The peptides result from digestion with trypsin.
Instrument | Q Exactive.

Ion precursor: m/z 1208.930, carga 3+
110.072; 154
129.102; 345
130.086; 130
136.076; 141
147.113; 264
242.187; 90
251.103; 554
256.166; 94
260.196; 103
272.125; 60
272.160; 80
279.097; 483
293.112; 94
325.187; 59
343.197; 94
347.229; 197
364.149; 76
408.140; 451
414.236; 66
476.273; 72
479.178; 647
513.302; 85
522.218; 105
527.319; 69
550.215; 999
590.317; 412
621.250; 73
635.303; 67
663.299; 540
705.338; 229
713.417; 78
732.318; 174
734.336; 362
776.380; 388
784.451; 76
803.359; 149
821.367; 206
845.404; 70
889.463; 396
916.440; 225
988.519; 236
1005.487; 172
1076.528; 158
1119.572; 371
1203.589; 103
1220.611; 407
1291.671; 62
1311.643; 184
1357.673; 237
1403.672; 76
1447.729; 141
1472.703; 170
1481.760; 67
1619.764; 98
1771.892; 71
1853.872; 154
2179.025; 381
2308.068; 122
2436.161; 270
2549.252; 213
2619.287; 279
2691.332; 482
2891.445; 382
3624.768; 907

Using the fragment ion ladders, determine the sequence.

The precursor ion at m/z 1208.930 carries charge 3+, so its neutral mass is 3623.768 Da.

y series (read from the C-terminus; start 19.018, water plus a proton):
y1 147.113: +128.095 = K
y2 260.196: +113.083 = L/I
y3 347.229: +87.033 = S
y4 476.273: +129.044 = E
y5 590.317: +114.044 = N
y6 705.338: +115.021 = D
y7 776.380: +71.042 = A
y8 889.463: +113.083 = L/I
y9 988.519: +99.056 = V
y10 1119.572: +131.053 = M
y11 1220.611: +101.039 = T
y12 1357.673: +137.062 = H
y13 1472.703: +115.030 = D
y14 1619.764: +147.061 = F
y16 1853.872: +234.108 = possibly A + Y, or F + S, or H + P (order not shown)
y? 2179.025: +325.153 = an unassigned stretch
y? 2308.068: +129.043 = E
y? 2436.161: +128.093 = K
y? 2549.252: +113.091 = L/I
y? 2691.332: +142.080 = maybe A + A
y? 2891.445: +200.113 = possibly L/I + S, or T + V (order not shown)
From the last y ion to the whole peptide (MH+): 733.33 = an unassigned stretch

b ions: N-terminus first, starting mass one proton (1.007):
b2 279.097: +278.090 = possibly D + Y, or F + M, or M + M(+15.99) (order not shown)
b3 408.140: +129.043 = E
b4 479.178: +71.038 = A
b5 550.215: +71.037 = A
b6 663.299: +113.084 = L/I
b7 734.336: +71.037 = A
b8 821.367: +87.031 = S
b10 1005.487: +184.120 = possibly A + L/I (order not shown)
b11 1076.528: +71.041 = A

Given the precursor mass, the b ion at 821.367 and the y ion at 2691.332 break bonds that are 113.08 apart: L/I
Given the precursor mass, the b ion at 1005.487 and the y ion at 2691.332 break bonds that are 71.04 apart: A

That gives [gap 278.090]EAALASLAALKE[gap 325.153][gap 234.108]FDHTMVLADNESLK; these steps do not settle the rest. L = Leu or Ile.

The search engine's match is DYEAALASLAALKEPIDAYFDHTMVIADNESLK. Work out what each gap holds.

- DY: calculated 278.090, observed 278.090
- PID: calculated 325.164, observed 325.153
- AY: calculated 234.100, observed 234.108
Calculated mass 3623.771 Da; observed 3623.768 Da.

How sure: very high, 99%
Interpreted peaks:
- 550.215: b_5
- 3624.768: p
- 479.178: b_4
- 251.103: a_2
- 663.299: b_6
- 279.097: b_2
- 2691.332: y_24
- 408.140: b_3
- 590.317: y_5
- 1220.611: y_11
- 889.463: y_8
- 776.380: y_7
- 2891.445: y_26
- 2179.025: y_19
- 1119.572: y_10
- 734.336: b_7
- 129.102: y_1-H2O
- 2436.161: y_21
- 147.113: y_1
- 1357.673: y_12
- 988.519: y_9
- 705.338: y_6
- 916.440: b_9-H2O
- 2549.252: y_22
- 821.367: b_8
- 347.229: y_3
- 1005.487: b_10
- 1472.703: y_13
- 1076.528: b_11
- 1853.872: y_16
- 110.072: imm(H)
- 803.359: b_8-H2O
- 136.076: imm(Y)
- 130.086: y_1-NH3
- 2308.068: y_20
- 522.218: a_5
- 1203.589: y_11-NH3
- 260.196: y_2
- 1619.764: y_14
- 293.112: int YE
- 256.166: int AAL
- 343.197: int ALAS
- 242.187: y_2-H2O
- 272.160: int LAS
- 364.149: int YEA
- 476.273: y_4
- 1771.892: b_17
- 635.303: a_6
- 1481.760: y_27 2+
- 272.125: int EAA